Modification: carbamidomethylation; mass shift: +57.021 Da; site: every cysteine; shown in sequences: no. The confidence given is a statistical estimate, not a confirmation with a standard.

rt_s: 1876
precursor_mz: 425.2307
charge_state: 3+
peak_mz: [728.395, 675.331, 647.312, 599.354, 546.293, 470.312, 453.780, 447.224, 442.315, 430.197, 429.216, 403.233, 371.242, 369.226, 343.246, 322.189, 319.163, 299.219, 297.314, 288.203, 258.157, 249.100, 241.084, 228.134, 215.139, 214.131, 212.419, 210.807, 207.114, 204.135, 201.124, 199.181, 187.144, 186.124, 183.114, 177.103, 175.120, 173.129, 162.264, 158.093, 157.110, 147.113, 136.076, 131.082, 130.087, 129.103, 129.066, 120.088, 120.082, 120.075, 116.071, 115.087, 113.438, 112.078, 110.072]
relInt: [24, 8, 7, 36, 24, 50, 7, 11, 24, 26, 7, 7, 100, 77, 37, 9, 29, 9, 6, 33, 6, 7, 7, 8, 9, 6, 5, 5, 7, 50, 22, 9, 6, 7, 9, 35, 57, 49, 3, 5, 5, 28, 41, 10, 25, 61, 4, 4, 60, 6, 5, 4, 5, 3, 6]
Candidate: RTIVEEVQDGK
Probability: 99%
Other possibilities: none found
Modified residues: none
Monoisotopic mass: 1272.6674 Da
Mass error: +2.3 ppm
Explained intensity: 52%
Backbone bonds with an ion: 9 of 10
From protein: Keratin, type I cytoskeletal 17 (KRT17, Q04695)
Protein positions: 409-419
Taxon: Homo sapiens
Measured neutral mass: 1272.670 Da
Residues whose order the peaks leave open: R1-T2
Identified fragments: 129.103 y1-18, 130.087 y1-17, 147.113 y1, 186.124 b3(2+), 187.144 internal TI-28, 204.135 y2, 215.139 internal TI, 228.134 internal VQ, 258.157 b2, 319.163 y3, 343.246 a3, 371.242 b3, 429.216 y4-18, 430.197 y4-17, 442.315 a4, 447.224 y4, 470.312 b4, 546.293 y5, 599.354 b5, 675.331 y6, 728.395 b6

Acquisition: Sampled organism(s): Homo sapiens. How were the ions fragmented? By HCD.